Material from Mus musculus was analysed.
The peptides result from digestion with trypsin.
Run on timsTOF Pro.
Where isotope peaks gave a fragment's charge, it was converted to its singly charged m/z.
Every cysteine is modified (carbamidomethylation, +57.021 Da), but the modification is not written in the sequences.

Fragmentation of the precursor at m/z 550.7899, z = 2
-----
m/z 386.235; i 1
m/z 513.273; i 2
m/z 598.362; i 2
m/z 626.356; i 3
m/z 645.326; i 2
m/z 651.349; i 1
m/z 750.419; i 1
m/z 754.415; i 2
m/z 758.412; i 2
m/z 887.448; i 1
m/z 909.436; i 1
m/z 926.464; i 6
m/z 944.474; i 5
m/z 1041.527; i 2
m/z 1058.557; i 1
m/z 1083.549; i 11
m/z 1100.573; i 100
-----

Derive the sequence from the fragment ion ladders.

For the precursor at m/z 550.7899 in charge state 2+, the neutral mass is 1099.565 Da.

We read the y series from the C-terminus, starting from water plus a proton (19.018):
y 645.326: +626.308 = a gap of unknown composition
y 758.412: +113.086 = L/I
y 887.448: +129.036 = E
y 944.474: +57.026 = G
Last y ion to whole peptide (MH+): 156.10 = R

b fragments, read from the N-terminus, starting with one proton (1.007):
b 513.273: +512.266 = a gap of unknown composition
b 626.356: +113.083 = L/I
b 754.415: +128.059 = Q
b 926.464: +172.049 = possibly D + G (order not shown)
Difference between MH+ less water and the last b ion: 156.10 = R

Between the cleavages of b 513.273 and y 645.326, by the precursor mass: 57.02 = G

That gives RGELGLQ<gap 172.049>R; these steps do not settle the rest. L stands for leucine or isoleucine, which have the same mass.

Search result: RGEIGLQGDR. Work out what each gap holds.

The gap of 172.049 is GD, calculated 172.048.
Peptide mass: 1099.573 Da (calculated).

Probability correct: 99%
Peak assignments: 645.33 y6; 758.41 y7; 887.45 y8; 944.47 y9; 513.27 b5; 626.36 b6; 754.42 b7; 926.46 b9; 909.44 b9-NH3; 598.36 a6; 1100.57 p